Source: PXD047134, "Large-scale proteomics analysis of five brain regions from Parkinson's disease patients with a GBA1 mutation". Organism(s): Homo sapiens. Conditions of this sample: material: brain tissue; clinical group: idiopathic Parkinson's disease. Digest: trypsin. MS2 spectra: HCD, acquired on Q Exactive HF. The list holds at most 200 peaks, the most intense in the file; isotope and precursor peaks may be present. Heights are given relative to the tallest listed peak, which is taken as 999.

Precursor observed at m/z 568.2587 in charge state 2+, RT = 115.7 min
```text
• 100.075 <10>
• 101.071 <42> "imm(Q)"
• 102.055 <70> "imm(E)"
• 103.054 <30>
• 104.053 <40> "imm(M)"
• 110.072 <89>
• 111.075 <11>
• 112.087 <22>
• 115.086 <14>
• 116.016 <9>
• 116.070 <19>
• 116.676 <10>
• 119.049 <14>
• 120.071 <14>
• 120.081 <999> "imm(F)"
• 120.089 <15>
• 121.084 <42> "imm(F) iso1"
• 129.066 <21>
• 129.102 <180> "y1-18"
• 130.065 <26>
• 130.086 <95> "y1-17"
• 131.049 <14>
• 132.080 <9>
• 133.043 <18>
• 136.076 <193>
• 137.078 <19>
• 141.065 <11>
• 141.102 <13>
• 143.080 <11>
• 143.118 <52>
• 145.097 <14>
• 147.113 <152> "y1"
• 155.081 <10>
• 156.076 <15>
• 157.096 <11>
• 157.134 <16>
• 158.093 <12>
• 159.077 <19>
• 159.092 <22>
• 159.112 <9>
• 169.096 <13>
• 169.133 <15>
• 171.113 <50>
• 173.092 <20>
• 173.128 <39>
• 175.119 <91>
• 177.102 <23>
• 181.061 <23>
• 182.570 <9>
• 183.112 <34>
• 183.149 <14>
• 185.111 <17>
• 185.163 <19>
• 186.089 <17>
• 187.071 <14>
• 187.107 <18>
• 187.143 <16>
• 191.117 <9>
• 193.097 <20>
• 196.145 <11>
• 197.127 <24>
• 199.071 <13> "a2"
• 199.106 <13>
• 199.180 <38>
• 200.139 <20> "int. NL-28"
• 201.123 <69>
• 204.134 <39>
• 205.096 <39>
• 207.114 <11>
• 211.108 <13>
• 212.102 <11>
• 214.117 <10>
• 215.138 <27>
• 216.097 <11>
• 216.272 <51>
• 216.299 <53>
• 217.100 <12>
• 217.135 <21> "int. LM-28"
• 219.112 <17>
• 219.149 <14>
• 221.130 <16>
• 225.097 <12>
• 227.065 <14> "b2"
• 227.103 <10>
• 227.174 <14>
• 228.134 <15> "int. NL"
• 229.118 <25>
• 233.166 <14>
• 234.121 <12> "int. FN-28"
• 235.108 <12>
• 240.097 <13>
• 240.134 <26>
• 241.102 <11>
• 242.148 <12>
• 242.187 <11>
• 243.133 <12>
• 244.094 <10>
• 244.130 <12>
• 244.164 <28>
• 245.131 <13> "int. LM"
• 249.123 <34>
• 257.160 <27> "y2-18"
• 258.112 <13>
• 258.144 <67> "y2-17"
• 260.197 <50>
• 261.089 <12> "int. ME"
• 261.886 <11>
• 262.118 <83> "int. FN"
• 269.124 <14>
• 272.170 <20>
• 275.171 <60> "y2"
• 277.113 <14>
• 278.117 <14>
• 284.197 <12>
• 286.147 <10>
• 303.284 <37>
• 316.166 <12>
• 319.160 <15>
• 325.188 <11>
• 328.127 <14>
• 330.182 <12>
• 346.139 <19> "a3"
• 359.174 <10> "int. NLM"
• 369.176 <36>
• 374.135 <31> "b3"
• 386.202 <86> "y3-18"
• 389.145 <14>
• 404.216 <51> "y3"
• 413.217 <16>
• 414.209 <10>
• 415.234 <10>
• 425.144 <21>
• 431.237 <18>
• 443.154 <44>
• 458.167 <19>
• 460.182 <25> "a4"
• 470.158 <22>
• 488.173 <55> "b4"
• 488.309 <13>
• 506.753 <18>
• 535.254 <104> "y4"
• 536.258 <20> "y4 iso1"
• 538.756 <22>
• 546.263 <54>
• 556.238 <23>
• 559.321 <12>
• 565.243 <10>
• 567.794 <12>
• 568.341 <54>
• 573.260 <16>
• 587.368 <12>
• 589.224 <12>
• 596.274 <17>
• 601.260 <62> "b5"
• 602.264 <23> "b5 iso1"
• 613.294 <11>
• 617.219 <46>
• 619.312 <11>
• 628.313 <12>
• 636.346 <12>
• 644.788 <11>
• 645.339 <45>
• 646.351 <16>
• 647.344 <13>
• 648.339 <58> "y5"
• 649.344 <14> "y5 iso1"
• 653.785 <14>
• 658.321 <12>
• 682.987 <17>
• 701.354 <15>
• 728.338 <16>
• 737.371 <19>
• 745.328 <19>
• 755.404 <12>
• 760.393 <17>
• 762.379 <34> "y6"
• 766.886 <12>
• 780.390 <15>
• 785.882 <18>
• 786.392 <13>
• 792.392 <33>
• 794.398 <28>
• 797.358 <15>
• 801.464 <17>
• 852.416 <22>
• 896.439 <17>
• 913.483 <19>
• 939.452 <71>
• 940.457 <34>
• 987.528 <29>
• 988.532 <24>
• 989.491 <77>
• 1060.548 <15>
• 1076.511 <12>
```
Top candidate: [-17.0265]-QDFNLMEQK, firm
Formula: C49H74N12O17S
Theoretical neutral mass: 1134.5016 Da
Cleavages seen: 7 of 8
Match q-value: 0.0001
Protein: Beta-adducin (ADD2, P35612)
Residues: 43-51
Organism: Homo sapiens
Stretches of unproven order: Q1-D2